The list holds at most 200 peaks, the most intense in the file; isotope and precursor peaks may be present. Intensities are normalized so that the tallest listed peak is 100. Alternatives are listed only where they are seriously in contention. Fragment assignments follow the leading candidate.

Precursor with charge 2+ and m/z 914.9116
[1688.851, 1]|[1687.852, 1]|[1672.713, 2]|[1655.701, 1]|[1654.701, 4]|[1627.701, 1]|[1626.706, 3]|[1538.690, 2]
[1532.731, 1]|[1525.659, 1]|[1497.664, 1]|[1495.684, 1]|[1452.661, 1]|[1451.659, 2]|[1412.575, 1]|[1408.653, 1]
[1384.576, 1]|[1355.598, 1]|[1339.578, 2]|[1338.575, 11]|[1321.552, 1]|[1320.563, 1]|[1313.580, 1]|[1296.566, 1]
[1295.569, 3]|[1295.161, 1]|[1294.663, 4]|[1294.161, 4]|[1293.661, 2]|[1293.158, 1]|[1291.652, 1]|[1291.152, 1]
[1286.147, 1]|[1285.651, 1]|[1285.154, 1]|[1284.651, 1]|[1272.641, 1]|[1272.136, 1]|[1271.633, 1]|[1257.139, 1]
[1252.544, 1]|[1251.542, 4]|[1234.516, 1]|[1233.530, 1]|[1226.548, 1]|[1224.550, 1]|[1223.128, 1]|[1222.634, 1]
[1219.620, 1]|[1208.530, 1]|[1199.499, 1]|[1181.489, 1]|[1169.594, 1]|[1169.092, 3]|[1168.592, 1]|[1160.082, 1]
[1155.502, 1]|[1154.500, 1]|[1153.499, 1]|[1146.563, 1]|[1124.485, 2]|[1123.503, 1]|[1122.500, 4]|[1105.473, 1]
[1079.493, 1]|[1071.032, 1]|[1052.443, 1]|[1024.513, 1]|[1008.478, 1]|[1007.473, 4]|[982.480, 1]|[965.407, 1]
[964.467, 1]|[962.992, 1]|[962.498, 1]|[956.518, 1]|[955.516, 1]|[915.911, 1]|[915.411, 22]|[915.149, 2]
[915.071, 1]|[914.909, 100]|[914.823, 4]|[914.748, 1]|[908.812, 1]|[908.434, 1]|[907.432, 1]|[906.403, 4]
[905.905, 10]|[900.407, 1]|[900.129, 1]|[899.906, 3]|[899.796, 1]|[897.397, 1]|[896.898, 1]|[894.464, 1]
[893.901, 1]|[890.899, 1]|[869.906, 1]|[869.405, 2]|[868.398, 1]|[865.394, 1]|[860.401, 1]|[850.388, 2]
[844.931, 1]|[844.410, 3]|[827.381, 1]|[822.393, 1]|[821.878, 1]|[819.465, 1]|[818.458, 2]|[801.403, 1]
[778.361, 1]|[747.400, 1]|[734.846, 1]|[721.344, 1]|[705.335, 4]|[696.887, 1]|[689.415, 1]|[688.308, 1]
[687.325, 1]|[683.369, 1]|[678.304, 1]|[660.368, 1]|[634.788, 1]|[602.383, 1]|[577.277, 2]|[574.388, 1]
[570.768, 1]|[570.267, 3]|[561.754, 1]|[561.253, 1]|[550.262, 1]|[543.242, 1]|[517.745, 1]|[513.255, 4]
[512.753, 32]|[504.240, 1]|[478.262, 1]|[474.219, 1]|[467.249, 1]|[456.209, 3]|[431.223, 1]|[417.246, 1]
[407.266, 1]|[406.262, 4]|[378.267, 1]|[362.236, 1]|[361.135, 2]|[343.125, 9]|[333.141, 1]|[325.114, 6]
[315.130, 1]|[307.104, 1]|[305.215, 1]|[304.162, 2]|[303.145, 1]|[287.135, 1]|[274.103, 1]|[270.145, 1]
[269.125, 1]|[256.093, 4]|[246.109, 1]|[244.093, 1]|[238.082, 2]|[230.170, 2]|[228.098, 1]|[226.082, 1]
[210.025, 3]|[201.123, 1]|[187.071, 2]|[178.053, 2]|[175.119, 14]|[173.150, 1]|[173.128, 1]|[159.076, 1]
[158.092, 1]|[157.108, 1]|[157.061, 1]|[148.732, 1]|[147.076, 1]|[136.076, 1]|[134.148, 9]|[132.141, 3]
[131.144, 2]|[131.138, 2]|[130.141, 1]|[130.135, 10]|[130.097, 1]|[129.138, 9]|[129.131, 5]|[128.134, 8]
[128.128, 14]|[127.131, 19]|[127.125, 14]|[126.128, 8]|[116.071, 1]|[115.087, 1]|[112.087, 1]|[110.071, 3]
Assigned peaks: 112.087 = imm(R-NH3) | 136.076 = imm(Y) | 157.108 = y1-H2O+ | 158.092 = y1-NH3+ | 159.076 = a2+ | 173.128 = internal-SL-CO | 175.119 = y1+ | 187.071 = b2+ | 201.123 = internal-SL | 246.109 = a3+ | 256.093 = b3-H2O+ | 274.103 = b3+ | 287.135 = y2-NH3+ | 304.162 = y2+ | 333.141 = a4+ | 343.125 = b4-H2O+ | 361.135 = b4+ | 417.246 = y3+ | 456.209 = b5-H2O+ | 474.219 = b5+ | 504.240 = y7-NH3++ | 512.753 = y7++ | 513.255 = y7++ 13C | 543.242 = b6-H2O+ | 561.253 = b6+ | 570.267 = y8++ | 570.768 = y8++ 13C | 577.277 = y4+ | 634.788 = y9++ | 678.304 = y10++ | 687.325 = y5-H2O+ | 688.308 = y5-NH3+ | 705.335 = y5+ | 734.846 = y11++ | 778.361 = y12++ | 821.878 = y13++ | 844.410 = y6-NH3+ | 865.394 = y14++ | 905.905 = precursor-H2O++ | 906.403 = precursor-H2O++ 13C | 914.909 = precursor++ | 915.411 = precursor++ 13C | 915.911 = precursor++ 13C2 | 1007.473 = y7-NH3+ | 1008.478 = y7-NH3+ 13C | 1122.500 = y8-NH3+ | 1123.503 = y8-NH3+ 13C | 1124.485 = b10+ | 1251.542 = y9-NH3+ | 1252.544 = y9-NH3+ 13C | 1338.575 = y10-NH3+ | 1339.578 = y10-NH3+ 13C | 1355.598 = y10+ | 1384.576 = a12+ | 1412.575 = b12+ | 1451.659 = y11-NH3+ | 1452.661 = y11-NH3+ 13C | 1497.664 = a13+ | 1525.659 = b13+ | 1538.690 = y12-NH3+ | 1626.706 = a14+ | 1627.701 = a14+ 13C | 1654.701 = b14+ | 1655.701 = b14+ 13C
Peptide matches:
  [Acetyl]-GSSSLSEDYRQC[Carbamidomethyl]LER (prob. 99%)
PTMs: acetylation on the N-terminus and carbamidomethylation on C12
Elemental formula: C73H117N23O30S
Monoisotopic mass: 1827.8057 Da
Precursor error: +1.6 ppm
Backbone bonds with an ion: 13 of 14
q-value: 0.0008
Protein match: Spermatogenesis-associated protein 2-like protein (Spata2l, Q8BNN1)
Protein positions: 2-16
Observed mass: 1827.809 Da
Residues the ladder does not order: Y9-R10

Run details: The study's record names Acyrthosiphon pisum and Mus musculus. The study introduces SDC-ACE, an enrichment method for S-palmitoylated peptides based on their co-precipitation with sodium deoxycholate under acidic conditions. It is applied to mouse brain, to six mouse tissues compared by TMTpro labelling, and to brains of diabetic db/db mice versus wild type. Carbonate membrane enrichment, NEM blocking of free cysteines, Lys-C/trypsin digestion, TMTpro labelling, SDC acid precipitation, DTT de-palmitoylation and iodoacetamide alkylation, high-pH RP fractionation into 20 fractions; nanoLC C18, Orbitrap Exploris 480, HCD. Digestion protease: trypsin. Method used for fragmentation: HCD.